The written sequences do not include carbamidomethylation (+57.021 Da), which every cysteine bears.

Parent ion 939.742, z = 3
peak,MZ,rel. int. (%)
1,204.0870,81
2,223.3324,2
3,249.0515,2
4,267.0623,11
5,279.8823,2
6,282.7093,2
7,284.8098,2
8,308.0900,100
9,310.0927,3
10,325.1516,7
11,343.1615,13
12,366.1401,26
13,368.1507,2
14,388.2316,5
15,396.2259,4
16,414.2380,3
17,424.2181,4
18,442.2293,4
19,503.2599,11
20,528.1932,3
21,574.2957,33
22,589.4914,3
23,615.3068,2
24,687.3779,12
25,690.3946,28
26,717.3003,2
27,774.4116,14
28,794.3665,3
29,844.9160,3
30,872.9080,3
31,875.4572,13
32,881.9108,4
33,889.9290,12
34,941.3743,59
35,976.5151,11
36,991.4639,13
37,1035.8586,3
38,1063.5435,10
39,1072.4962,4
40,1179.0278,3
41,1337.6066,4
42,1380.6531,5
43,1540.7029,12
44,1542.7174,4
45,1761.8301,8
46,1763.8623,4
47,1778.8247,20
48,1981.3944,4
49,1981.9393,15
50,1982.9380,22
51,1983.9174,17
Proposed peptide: EVNVCNSTTSIADNVR carrying about 1038 Da of N-glycan of unsettled composition [90%]
Assignments:
204.0870  HexNAc
325.1516  b3-H2O
343.1615  b3
366.1401  HexHexNAc
388.2316  y3
414.2380  a4
424.2181  b4-H2O
442.2293  b4
503.2599  y4
528.1932  Hex2HexNAc
574.2957  y5
687.3779  y6
774.4116  y7
875.4572  y8
889.9290  Y0++
976.5151  y9
991.4639  Y1++
1063.5435  y10
1337.6066  y12
1778.8247  Y0
1981.9393  Y1
1982.9380  Y1 isotope

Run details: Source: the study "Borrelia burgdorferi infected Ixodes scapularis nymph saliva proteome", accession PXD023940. Recorded for this sample: organism: Ixodes scapularis; material: saliva. The protein sample was treated with trypsin for digestion. The mass spectrometer used for acquisition was Q Exactive.